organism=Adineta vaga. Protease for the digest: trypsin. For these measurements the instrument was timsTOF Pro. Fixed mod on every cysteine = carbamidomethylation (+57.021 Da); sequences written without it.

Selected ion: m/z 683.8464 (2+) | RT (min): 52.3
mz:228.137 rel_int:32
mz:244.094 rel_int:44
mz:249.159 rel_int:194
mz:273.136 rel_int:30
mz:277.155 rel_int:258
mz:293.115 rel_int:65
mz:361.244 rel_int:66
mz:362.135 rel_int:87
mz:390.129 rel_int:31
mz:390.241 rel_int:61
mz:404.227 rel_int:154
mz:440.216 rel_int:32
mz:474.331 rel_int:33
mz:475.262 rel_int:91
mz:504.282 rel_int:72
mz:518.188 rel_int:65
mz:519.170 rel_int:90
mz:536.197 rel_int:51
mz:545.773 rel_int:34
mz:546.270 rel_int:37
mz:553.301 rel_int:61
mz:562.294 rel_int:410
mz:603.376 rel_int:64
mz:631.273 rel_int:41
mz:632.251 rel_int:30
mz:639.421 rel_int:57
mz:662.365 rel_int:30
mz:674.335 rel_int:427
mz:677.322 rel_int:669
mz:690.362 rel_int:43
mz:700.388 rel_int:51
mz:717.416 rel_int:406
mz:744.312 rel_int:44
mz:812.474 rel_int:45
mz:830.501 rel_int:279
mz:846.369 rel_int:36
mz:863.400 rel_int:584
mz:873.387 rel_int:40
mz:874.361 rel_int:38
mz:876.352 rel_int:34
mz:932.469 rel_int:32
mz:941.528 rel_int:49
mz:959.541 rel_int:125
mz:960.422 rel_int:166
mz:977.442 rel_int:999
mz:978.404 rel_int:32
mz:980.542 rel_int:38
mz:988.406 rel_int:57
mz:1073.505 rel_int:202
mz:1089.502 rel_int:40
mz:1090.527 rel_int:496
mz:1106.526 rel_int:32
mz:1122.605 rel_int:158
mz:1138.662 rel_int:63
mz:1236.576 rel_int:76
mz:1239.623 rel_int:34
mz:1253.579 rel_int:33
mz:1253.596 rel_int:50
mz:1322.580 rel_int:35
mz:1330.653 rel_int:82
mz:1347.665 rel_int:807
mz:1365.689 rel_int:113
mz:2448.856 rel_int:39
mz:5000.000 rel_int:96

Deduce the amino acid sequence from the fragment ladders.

Converting the precursor at m/z 683.8464 (2+) to neutral mass gives 1365.678 Da.

Take water plus a proton (19.018) as the start and read the y series from the C-terminus:
y 404.227: +385.209 = an unassigned stretch
y 475.262: +71.035 = A
y 562.294: +87.032 = S
y 677.322: +115.028 = D
y 863.400: +186.078 = W
y 977.442: +114.042 = N
y 1090.527: +113.085 = L/I
y 1253.596: +163.069 = Y
Beyond the last y ion, up to the whole peptide (MH+): 113.09 = L/I

Starting from a proton (1.007), the b series reads from the N-terminus:
b2 277.155: +276.148 = possibly L/I + Y (order not shown)
b3 390.241: +113.086 = L/I
b4 504.282: +114.041 = N
b5 690.362: +186.080 = W

That gives LYLNWDSA{385.209}; these steps do not settle the rest. Any L could be I.

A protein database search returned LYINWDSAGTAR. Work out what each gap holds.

Gap 385.209 -> GTAR (385.207)
Total: 1365.668 Da calculated, 1365.678 Da from the precursor.

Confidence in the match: 99%
Peaks accounted for: 249.159 = a2 | 273.136 = y6-NH3^2 | 277.155 = b2 | 390.241 = b3 | 404.227 = y4 | 475.262 = y5 | 504.282 = b4 | 545.773 = y10^2 | 546.270 = y10^2+i | 562.294 = y6 | 662.365 = a5 | 677.322 = y7 | 690.362 = b5 | 846.369 = y8-NH3 | 863.400 = y8 | 960.422 = y9-NH3 | 977.442 = y9 | 1073.505 = y10-NH3 | 1090.527 = y10 | 1236.576 = y11-NH3 | 1253.596 = y11